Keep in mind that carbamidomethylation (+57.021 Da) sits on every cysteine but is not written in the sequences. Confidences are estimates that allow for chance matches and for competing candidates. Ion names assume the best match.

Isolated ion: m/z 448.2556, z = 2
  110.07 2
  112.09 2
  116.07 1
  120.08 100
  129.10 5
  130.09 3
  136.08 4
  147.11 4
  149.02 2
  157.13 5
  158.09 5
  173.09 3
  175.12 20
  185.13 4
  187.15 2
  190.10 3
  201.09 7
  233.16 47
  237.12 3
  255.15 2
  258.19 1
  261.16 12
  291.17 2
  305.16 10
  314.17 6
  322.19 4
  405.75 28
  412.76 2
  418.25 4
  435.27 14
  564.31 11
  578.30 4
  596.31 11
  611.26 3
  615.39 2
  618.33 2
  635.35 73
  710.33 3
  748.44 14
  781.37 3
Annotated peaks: y1 +R = 175.12 | y2 +F = 322.19 | y3 +L = 435.27 | y4 +E = 564.31 | y5 +A = 635.35 | y6 +L = 748.44 | b2 +FL = 261.16 | y1-NH3 = 158.09 | y2-NH3 = 305.16 | y3-NH3 = 418.25 | a2 = 233.16 | internal-LA-CO = 157.13 | internal-AE-CO = 173.09 | internal-LA = 185.13 | internal-AE = 201.09 | internal-LAE = 314.17 | R-NH3 immonium = 112.09 | F immonium = 120.08
Match: FLAELFR, probability 50% or FLAEIFR, probability 50%
I/L variants: identical fragment masses.

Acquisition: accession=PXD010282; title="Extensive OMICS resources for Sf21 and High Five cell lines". Organisms in this study: Spodoptera frugiperda and Trichoplusia ni. Experimental condition: strain: Sf21; material: cells; extract: tryptic peptides, high pH reversed-phase prefractionated; method: MaxQuant Andromeda peak list, HCD FTMS. For digestion, trypsin was used. The peak lists were processed by MaxQuant, which moves fragments of known charge to their 1+ m/z.